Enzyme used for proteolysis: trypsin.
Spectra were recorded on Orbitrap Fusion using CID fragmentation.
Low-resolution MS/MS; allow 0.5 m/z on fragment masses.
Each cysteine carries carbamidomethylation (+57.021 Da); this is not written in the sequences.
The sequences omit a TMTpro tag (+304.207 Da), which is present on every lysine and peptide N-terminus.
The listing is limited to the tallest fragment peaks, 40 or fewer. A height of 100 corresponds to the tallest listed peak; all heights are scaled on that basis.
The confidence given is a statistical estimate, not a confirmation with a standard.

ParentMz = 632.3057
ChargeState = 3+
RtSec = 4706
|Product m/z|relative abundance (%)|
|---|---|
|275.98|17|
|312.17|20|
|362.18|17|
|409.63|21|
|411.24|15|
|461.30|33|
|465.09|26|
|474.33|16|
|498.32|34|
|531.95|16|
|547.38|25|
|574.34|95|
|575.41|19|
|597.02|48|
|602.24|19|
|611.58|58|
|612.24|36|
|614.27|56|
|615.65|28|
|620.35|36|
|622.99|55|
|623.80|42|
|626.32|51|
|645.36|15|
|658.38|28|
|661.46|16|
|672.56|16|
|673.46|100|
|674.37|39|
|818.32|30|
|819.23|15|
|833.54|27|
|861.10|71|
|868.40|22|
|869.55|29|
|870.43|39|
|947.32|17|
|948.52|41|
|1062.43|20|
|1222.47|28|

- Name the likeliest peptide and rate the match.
  GVLVCDECCSVHR (confident, 99%)

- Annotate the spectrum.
  673.46,b4
574.34,b3
861.10,b12^2
611.58,y9^2
626.32,precursor-H2O^3
948.52,b6
674.37,b4+i
498.32,y4
461.30,b2
818.32,y6
1222.47,y9
658.38,y5
833.54,b5
409.63,y6^2
312.17,y2
1062.43,y8
575.41,b3+i
947.32,y7
362.18,b1
661.46,y10^2
531.95,y8^2
474.33,y7^2
411.24,y3
819.23,y6+i

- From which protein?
  ARF GTPase-activating protein GIT1 (GIT1, Q9Y2X7), residues 27 to 39.

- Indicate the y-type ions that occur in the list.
  y2, y3, y4, y5, y6, y7, y8, y9 and y10.

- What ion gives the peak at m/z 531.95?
  The signal at m/z 531.95 is annotated y8^2: the last 8 residues (DECCSVHR), charge 2+.